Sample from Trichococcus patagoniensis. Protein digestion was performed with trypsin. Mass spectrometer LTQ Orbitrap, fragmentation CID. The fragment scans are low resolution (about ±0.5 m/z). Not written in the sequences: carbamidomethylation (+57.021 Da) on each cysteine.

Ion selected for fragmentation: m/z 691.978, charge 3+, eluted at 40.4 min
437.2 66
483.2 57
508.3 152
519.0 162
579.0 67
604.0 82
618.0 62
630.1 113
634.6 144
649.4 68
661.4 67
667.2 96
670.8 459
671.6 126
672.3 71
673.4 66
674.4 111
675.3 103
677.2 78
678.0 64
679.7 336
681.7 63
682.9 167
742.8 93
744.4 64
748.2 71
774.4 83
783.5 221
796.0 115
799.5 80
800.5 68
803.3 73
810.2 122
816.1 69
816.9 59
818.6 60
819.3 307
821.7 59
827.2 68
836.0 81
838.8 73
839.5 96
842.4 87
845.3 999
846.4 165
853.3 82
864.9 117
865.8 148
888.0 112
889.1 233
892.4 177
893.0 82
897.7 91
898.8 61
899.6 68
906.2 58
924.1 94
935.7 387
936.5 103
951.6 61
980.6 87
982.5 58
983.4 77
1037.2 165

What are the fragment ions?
{"y9++ or b10++": 519.0, "y5": 579.0, "b12++": 634.6, "b14++": 748.2, "b15++": 783.5, "b7": 796.0, "b16-H2O++": 810.2, "b16++": 819.3, "b8-NH3": 836.0, "b17++": 893.0, "y9 or b10": 1037.2}

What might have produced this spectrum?
HMNPCGVGIADDIDAAFDR
Est. probability: 0.99

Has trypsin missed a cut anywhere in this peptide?
No.

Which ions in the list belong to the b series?
b7, b12, b14, b15, b16 and b17.

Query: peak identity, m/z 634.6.
m/z 634.6, ion b12++, the first 12 residues (HMNPCGVGIADD), charge 2+.